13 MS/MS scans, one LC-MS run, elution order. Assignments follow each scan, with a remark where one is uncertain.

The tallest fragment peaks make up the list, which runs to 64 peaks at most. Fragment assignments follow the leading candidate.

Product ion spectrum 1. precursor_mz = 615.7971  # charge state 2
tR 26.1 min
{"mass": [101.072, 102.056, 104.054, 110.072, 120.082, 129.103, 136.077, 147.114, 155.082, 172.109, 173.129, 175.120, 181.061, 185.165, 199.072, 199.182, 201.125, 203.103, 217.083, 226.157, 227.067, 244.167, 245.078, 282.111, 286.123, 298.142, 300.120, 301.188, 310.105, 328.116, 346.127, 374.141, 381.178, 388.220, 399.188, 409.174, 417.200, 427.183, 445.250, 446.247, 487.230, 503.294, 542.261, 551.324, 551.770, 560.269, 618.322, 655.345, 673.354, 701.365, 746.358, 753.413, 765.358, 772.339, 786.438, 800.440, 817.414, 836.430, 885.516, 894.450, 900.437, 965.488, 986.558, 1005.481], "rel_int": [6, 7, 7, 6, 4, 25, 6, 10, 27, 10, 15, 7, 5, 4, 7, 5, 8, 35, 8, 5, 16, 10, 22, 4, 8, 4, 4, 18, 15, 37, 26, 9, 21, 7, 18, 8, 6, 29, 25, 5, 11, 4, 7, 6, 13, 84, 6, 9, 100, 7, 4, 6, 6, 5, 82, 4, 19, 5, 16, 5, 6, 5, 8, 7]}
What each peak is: y2+ = 203.103, y7+ = 817.414, y10++ = 551.770, y9+ = 1005.481, immonium E = 102.056, immonium M = 104.054, y7-CH4SO+ = 753.413, a2+ = 101.072
Shortlist:
  GAPGMPEM(+15.99)LKPS - 0.60
  none of these - 0.40

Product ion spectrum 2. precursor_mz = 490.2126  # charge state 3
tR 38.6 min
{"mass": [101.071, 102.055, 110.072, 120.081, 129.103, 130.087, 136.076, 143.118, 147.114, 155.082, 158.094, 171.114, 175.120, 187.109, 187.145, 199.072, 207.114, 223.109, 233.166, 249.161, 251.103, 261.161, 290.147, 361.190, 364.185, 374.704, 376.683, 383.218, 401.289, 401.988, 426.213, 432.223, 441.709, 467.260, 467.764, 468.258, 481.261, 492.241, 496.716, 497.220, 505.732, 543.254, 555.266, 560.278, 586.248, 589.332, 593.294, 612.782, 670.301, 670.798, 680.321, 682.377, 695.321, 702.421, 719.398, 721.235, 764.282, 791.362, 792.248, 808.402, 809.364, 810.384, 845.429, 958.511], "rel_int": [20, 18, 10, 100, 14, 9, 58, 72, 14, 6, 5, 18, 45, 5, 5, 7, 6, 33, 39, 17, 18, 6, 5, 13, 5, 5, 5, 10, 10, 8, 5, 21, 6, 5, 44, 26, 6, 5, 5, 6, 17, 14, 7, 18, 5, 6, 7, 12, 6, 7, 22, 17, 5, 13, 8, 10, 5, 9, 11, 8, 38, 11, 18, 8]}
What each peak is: y1+ = 175.120, y4+ = 432.223, immonium Q = 101.071, a1+ = 102.055, y5+ = 560.278, y9++ = 505.732, y5-NH3+ = 543.254, y11++ = 612.782, b6-H2O+ = 721.235, y12++ isotope = 670.798, y10++ = 555.266, y12++ = 670.301, y9-NH3++ = 497.220, y2+ = 290.147, y1-NH3+ = 158.094
Shortlist:
  EDDVEEAVQAADR plus a sodium ion in place of a proton (+21.982 Da), site not determined - 0.90

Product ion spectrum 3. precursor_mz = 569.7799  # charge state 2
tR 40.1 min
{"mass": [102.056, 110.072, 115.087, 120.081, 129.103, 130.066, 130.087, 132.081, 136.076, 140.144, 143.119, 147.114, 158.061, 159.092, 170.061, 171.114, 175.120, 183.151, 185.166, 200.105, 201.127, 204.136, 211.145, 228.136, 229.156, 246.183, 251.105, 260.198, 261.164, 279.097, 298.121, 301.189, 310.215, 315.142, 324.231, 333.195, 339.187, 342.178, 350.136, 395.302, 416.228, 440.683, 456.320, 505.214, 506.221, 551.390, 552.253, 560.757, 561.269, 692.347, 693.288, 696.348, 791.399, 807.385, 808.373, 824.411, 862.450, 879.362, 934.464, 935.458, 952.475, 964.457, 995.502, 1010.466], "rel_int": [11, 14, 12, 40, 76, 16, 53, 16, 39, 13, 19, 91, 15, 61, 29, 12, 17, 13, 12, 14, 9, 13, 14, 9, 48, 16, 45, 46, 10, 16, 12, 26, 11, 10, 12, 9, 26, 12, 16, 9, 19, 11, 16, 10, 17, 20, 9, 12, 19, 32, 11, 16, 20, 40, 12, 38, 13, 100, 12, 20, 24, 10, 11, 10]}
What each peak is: b7+ = 879.362, y1+ = 147.114, y1-H2O+ = 129.103, immonium W = 159.092, y1-NH3+ = 130.087, y2+ = 260.198, y7-NH3+ = 807.385, y7+ = 824.411, y6-H2O+ = 692.347, y8+ = 952.475, y8-NH3+ = 935.458, p-NH3++ = 561.269, y8-H2O+ = 934.464, b2-NH3+ = 298.121, b5+ = 693.288, b2+ = 315.142
Shortlist:
  WQNLEADIK with a sodium ion in place of a proton (+21.982 Da) (unlocalised) - 0.90

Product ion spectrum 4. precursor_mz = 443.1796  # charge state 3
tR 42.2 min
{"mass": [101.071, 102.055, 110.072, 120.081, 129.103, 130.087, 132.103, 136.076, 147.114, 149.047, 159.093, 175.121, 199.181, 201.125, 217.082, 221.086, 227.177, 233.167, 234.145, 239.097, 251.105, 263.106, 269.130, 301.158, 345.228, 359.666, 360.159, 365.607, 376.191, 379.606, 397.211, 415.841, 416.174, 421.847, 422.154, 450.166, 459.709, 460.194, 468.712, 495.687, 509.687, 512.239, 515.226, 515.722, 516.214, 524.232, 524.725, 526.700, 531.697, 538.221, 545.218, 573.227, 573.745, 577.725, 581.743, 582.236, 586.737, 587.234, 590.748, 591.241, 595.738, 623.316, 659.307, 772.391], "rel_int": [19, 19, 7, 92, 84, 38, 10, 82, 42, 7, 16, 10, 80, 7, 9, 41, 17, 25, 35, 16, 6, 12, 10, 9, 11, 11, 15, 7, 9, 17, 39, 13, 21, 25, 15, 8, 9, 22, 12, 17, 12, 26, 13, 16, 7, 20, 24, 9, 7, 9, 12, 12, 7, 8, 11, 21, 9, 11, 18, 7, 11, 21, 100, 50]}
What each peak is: no assignments
Shortlist: unidentified

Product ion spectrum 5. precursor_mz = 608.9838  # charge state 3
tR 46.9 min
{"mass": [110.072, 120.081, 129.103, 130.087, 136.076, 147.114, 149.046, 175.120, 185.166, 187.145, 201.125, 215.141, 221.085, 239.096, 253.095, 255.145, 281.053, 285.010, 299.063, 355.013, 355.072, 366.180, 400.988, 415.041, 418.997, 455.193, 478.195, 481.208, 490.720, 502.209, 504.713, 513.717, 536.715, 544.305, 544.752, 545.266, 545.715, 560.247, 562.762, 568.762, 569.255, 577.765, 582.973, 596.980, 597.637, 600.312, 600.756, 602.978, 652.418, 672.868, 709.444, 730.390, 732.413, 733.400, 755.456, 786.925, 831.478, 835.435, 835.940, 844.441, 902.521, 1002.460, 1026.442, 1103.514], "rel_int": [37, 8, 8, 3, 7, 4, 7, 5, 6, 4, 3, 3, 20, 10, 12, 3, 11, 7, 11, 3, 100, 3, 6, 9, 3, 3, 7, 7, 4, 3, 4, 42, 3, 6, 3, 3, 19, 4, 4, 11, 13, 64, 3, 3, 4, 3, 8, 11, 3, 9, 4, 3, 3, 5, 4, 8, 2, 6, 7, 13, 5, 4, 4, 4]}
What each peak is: immonium H = 110.072, y15++ = 844.441, b2+ = 253.095, p-H2O+++ = 602.978, y12++ = 672.868, y14++ = 786.925, y15-NH3++ = 835.940, b4+ = 481.208, y15-H2O++ = 835.435, y1+ = 175.120, y7+ = 709.444, y6+ = 652.418, y13++ = 730.390, b3+ = 366.180, b8++ = 502.209, y2-NH3+ = 255.145, y11-NH3++ = 600.312
Shortlist:
  HDLDKEINLGPGILPR and a calcium ion in place of two protons (+37.947 Da), position not fixed by the fragments - 0.90

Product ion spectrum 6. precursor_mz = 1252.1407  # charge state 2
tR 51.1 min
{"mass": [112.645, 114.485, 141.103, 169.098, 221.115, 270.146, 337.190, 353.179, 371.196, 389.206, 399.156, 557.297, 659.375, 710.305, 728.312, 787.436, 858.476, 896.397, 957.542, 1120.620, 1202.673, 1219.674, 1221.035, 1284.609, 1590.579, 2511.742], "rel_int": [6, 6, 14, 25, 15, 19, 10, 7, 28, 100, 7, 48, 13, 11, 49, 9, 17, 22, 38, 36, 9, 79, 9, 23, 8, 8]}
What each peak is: y4+ = 389.206, b12+ = 1219.674, y6+ = 557.297, b10+ = 957.542, y4-H2O+ = 371.196, b2-NH3+ = 169.098, y13+ = 1284.609, PAT internal = 270.146, b9+ = 858.476, y2+ = 221.115, b7+ = 659.375, PAPA internal = 337.190, b8+ = 787.436, PADD internal = 399.156
Shortlist:
  KGSVTSVQAVYVPADDLTDPAPATT - 0.90

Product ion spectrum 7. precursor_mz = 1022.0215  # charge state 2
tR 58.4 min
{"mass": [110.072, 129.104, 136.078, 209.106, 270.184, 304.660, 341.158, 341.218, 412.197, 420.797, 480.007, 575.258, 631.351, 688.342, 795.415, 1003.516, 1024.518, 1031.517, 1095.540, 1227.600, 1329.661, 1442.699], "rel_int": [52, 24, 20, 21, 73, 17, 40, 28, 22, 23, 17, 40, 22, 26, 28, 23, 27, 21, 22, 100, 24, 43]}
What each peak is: y11+ = 1227.600, b3+ = 270.184, immonium H = 110.072, y13+ = 1442.699, y3+ = 341.158, y5+ = 575.258, GVIA internal = 341.218, y6+ = 688.342, y4+ = 412.197, AH internal = 209.106, immonium Y = 136.078
Shortlist:
  LGVIAM(+15.99)NTPVEVDIYAHAN - 0.90

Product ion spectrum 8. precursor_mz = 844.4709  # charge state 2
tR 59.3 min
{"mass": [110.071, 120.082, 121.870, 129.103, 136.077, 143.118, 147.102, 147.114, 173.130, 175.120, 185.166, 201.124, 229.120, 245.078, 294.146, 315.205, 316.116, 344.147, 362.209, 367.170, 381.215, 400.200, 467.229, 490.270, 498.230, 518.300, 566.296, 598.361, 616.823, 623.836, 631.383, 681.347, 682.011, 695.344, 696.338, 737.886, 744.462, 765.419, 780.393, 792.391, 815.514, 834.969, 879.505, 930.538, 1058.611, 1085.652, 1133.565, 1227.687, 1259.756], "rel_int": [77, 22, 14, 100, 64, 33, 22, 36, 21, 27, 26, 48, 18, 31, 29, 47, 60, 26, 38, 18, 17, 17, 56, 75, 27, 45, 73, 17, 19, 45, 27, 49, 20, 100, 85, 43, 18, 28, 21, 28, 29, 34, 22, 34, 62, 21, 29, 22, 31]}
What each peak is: y1-H2O+ = 129.103, y10+ = 1058.611, b3+ = 316.116, y5+ = 518.300, y3+ = 362.209, y1+ = 147.114, y9+ = 930.538, p-H2O++ = 834.969, b2+ = 245.078, y8+ = 815.514, y6+ = 631.383, b5-H2O+ = 498.230, y7+ = 744.462
Shortlist:
  EDALSLKDALLGVSQK picked at isotope +1 - 0.99

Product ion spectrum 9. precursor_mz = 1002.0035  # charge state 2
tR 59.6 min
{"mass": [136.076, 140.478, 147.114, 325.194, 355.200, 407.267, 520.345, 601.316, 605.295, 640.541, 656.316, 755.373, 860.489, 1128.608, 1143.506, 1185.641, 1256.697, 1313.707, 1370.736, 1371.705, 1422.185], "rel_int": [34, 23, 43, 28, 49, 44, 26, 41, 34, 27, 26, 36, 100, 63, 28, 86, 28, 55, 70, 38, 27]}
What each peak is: y7+ = 860.489, y11+ = 1185.641, y10+ = 1128.608, y13+ = 1313.707, y3+ = 407.267, y1+ = 147.114, immonium Y = 136.076, b13+ = 1143.506, y4+ = 520.345
Shortlist:
  YSDGPLGGAGPGNPQDIFIK - 0.90

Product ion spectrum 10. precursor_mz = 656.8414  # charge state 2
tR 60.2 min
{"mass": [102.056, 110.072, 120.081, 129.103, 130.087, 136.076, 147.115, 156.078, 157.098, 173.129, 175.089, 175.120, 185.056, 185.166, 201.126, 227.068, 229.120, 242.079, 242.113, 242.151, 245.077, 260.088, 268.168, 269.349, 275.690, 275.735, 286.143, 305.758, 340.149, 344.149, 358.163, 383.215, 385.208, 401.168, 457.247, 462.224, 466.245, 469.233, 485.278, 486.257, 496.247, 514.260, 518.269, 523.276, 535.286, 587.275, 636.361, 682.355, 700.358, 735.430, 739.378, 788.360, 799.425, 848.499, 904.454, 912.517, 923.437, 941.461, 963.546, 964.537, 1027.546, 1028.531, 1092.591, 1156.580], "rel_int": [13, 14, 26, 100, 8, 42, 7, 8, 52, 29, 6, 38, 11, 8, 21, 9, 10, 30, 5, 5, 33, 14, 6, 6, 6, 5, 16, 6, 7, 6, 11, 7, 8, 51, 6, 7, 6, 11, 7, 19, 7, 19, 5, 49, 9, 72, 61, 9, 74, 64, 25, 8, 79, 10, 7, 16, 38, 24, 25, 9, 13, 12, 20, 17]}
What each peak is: a2+ = 129.103, y7+ = 799.425, y6+ = 700.358, y5+ = 587.275, y7-CH4SO+ = 735.430, y6-CH4SO+ = 636.361, b2+ = 157.098, b4+ = 401.168, y5-CH4SO+ = 523.276, y1+ = 175.120, ED internal = 245.077, y9-CH4SO+ = 963.546, VE-CO internal = 201.126, y10-CH4SO+ = 1092.591, b5+ = 514.260, a5+ = 486.257, y10+ = 1156.580, y8+ = 912.517, b3+ = 286.143, immonium H = 110.072, y9+ = 1027.546, immonium E = 102.056, EDI internal = 358.163, VE internal = 229.120, ED-H2O internal = 227.068, y3+ = 383.215, b5-H2O+ = 496.247, EDI-H2O internal = 340.149, VED internal = 344.149
Shortlist:
  GVEDIVLGM(+15.99)AHR - 0.99

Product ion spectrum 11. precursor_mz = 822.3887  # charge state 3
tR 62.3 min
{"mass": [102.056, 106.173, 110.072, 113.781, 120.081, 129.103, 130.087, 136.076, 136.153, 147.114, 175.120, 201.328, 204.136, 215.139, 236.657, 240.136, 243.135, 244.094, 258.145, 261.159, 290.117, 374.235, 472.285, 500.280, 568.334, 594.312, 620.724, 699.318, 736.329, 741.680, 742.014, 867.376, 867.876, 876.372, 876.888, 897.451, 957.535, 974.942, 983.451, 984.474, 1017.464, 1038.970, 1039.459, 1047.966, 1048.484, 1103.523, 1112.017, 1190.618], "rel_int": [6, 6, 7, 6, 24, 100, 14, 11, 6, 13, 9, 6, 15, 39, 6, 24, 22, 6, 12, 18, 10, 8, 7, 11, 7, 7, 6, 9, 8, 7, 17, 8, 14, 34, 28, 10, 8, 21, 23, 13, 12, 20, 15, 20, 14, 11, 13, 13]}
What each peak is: y1-H2O+ = 129.103, a2+ = 215.139, y15++ = 876.372, EK-H2O internal = 240.136, immonium F = 120.081, y17++ = 983.451, b2+ = 243.135, y17-NH3++ = 974.942, y18++ = 1047.966, y18-H2O++ = 1038.970, y2+ = 261.159, y19+++ isotope = 742.014, y18-NH3++ = 1039.459, y15-NH3++ = 867.876, y1-NH3+ = 130.087, y1+ = 147.114, y19++ = 1112.017, y8+ = 984.474, EK internal = 258.145, y19-NH3++ = 1103.523, b4+ = 500.280, y7+ = 897.451, y3+ = 374.235, y15-H2O++ = 867.376, y19+++ = 741.680, immonium E = 102.056
Shortlist:
  IEKETLPESTSLDSFNDFLNK with a calcium ion in place of two protons (+37.947 Da) (unlocalised) - 0.40
  none of these - 0.60

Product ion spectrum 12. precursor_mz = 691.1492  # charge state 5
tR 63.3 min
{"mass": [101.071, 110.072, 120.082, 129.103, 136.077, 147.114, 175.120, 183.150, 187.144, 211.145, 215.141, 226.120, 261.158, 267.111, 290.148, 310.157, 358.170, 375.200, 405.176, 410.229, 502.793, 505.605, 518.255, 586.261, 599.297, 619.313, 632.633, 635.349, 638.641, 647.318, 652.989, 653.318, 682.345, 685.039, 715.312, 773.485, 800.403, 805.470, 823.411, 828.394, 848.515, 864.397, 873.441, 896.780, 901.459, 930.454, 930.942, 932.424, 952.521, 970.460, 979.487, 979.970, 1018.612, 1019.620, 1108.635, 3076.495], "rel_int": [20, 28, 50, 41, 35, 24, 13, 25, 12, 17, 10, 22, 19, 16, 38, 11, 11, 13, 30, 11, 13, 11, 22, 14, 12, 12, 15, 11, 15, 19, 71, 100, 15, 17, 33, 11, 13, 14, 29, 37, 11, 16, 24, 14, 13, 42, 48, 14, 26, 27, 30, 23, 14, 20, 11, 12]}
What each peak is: immonium F = 120.082, b17-NH3++ = 930.454, y2+ = 290.148, b7+ = 828.394, b6+ = 715.312, y3+ = 405.176, y7+ = 823.411, immonium H = 110.072, y4+ = 518.255, immonium Q = 101.071, b2+ = 267.111, b5+ = 586.261, y21+++ = 800.403, y1+ = 175.120, y5+ = 619.313, y5++ = 310.157
Shortlist:
  HEATFELPQPDKEPGTVFHVQQLGFTLN(+0.98)DR - 0.90

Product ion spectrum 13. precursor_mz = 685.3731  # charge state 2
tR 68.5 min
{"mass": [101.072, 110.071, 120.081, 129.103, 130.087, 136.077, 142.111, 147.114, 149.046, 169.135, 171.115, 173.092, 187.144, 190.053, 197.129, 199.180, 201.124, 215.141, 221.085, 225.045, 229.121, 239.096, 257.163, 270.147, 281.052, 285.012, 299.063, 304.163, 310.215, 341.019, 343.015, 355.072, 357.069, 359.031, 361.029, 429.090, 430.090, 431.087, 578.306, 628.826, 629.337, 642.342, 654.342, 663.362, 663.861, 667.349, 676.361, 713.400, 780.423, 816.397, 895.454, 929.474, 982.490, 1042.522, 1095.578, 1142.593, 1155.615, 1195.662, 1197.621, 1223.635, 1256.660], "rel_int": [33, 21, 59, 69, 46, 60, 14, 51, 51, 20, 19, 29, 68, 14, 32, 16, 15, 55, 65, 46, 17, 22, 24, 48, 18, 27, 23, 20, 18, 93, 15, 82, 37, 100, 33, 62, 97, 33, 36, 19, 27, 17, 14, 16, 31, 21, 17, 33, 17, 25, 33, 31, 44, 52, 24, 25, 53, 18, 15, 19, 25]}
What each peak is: y1-H2O+ = 129.103, a2+ = 187.144, immonium F = 120.081, b2+ = 215.141, y9+ = 1155.615, y8+ = 1042.522, y1+ = 147.114, y1-NH3+ = 130.087, b8+ = 982.490, y9++ = 578.306, y7+ = 895.454, immonium Q = 101.072, b2-H2O+ = 197.129, y10+ = 1256.660, b9+ = 1095.578, y2-H2O+ = 257.163, y10++ = 628.826, b10+ = 1223.635, b3-H2O+ = 310.215, y6+ = 780.423, p-H2O++ = 676.361
Shortlist:
  LTLFDQLELQK and a sodium ion in place of a proton (+21.982 Da), position not fixed by the fragments - 0.90

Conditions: The sample derives from Saccharomyces cerevisiae. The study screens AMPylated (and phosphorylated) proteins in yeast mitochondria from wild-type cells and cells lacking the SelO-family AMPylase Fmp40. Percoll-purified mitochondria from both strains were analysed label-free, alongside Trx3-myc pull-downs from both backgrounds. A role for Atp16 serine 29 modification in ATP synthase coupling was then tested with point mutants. Sample conditions: material: mitochondria; genotype: fmp40 deletion; method: Orbitrap Exploris 480, DDA positive mode. The protease here was trypsin. Acquired with HCD fragmentation.